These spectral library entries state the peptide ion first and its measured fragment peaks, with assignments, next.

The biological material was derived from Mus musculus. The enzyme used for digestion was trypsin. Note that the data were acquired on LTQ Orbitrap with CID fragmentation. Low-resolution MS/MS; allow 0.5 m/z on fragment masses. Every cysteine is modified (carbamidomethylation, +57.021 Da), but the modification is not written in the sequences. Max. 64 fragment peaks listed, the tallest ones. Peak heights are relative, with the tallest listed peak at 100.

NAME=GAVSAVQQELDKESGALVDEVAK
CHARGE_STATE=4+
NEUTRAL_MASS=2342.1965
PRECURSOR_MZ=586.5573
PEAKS
785.84 : 100 "b16^2+"
660.34 : 84 "y6"
786.49 : 60
561.27 : 56 "y5"
842.40 : 33 "b17^2+"
733.21 : 31
739.17 : 28 "y21^3+"
562.25 : 28 "y5 isotope"
750.35 : 22 "b15^2+"
661.37 : 22 "y6 isotope"
777.16 : 20 "b16-H2O^2+"
741.62 : 18 "b8 or b15-H2O^2+"
387.26 : 16 "y7^2+"
554.62 : 15
649.82 : 13
330.66 : 13 "y6^2+"
706.28 : 13 "y20^3+"
729.11 : 12
722.46 : 12
843.07 : 11
524.07 : 11
620.58 : 10 "y17^3+"
709.53 : 10
613.53 : 9 "b7"
494.66 : 9
677.95 : 9
690.98 : 9
773.35 : 9 "y7"
563.11 : 8
779.08 : 8
500.46 : 7
700.07 : 6
529.42 : 6
700.89 : 6
778.45 : 6
771.50 : 6
672.61 : 6
870.61 : 6 "b9"
772.72 : 6
680.83 : 5 "y13^2+"
774.41 : 5 "y7 isotope"
1005.55 : 5
833.86 : 5
388.21 : 5
564.84 : 5
569.31 : 5
1064.01 : 5
551.67 : 5
614.40 : 5 "b7 isotope"
485.22 : 4 "b6"
653.55 : 4
766.06 : 4
685.94 : 4
608.59 : 4
218.15 : 4 "y2"
571.71 : 4
1015.25 : 4 "y19^2+"
506.23 : 4
721.72 : 4
457.25 : 4
1013.90 : 4
446.40 : 4 "y4"
718.75 : 4
768.13 : 4
Chance of being right: 0.99

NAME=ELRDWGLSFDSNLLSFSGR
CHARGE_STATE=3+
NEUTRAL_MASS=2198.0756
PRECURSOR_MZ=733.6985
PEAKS
824.01 : 100 "b14^2+"
553.27 : 100 "y5"
666.27 : 89 "y6"
767.31 : 74 "b13^2+"
721.79 : 61 "y13^2+"
867.35 : 56 "b15^2+"
466.23 : 51 "y4"
814.95 : 47 "b14-H2O^2+"
940.99 : 44 "b16^2+"
758.64 : 39
984.47 : 32 "b17^2+"
975.23 : 30
701.93 : 27 "b12-H2O^2+"
779.31 : 27 "y7"
858.24 : 23
870.38 : 22 "b7"
713.77 : 21
809.90 : 18
858.96 : 17
754.81 : 17
319.14 : 16 "y3"
710.63 : 16
975.95 : 15
696.81 : 15
722.50 : 14
749.17 : 14
1012.84 : 13
648.31 : 13 "y6-H2O"
937.34 : 13
656.66 : 13
815.79 : 13
931.91 : 13 "b16-H2O^2+"
923.23 : 12
980.03 : 12
834.72 : 11
718.60 : 11
942.20 : 10
654.20 : 10
711.39 : 10
868.07 : 10
934.07 : 10
792.37 : 9
821.73 : 9
875.33 : 9
893.59 : 9 "y8"
946.30 : 9
691.17 : 9
716.33 : 9
853.75 : 8
914.44 : 8
864.03 : 8
926.81 : 8
826.20 : 8
849.56 : 8
709.94 : 8
981.85 : 7
554.27 : 7 "y5 isotope"
667.40 : 7 "y6 isotope"
939.33 : 7 "b8-H2O"
621.86 : 7 "y11^2+"
569.90 : 7
232.23 : 7 "y2"
753.66 : 7
684.96 : 7
Chance of being right: 0.99

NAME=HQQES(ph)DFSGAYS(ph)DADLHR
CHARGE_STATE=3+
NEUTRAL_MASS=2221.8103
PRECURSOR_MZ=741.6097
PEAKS
709.21 : 100 "precursor-H3PO4^3+"
676.44 : 21
703.26 : 13
677.06 : 7
692.85 : 6
636.36 : 3 "y11^2+"
660.95 : 3 "y12-H3PO4^2+"
643.84 : 3
922.29 : 3
480.06 : 3 "y8-H3PO4^2+"
657.85 : 3
729.96 : 2
677.74 : 2
726.37 : 2 "y6"
672.38 : 2
693.50 : 2
592.89 : 2 "y10^2+"
682.86 : 2
697.62 : 2
971.25 : 2
723.78 : 2
535.42 : 2
447.16 : 2
970.47 : 2
637.29 : 2
710.29 : 2
670.99 : 2
868.35 : 2
543.74 : 1
805.19 : 1
712.66 : 1
893.33 : 1
664.92 : 1
627.30 : 1
684.44 : 1
1167.55 : 1
1008.97 : 1
425.29 : 1
941.02 : 1
717.30 : 1
685.16 : 1
841.78 : 1
952.30 : 1
662.97 : 1
718.00 : 1
721.46 : 1
906.65 : 1
Chance of being right: 0.95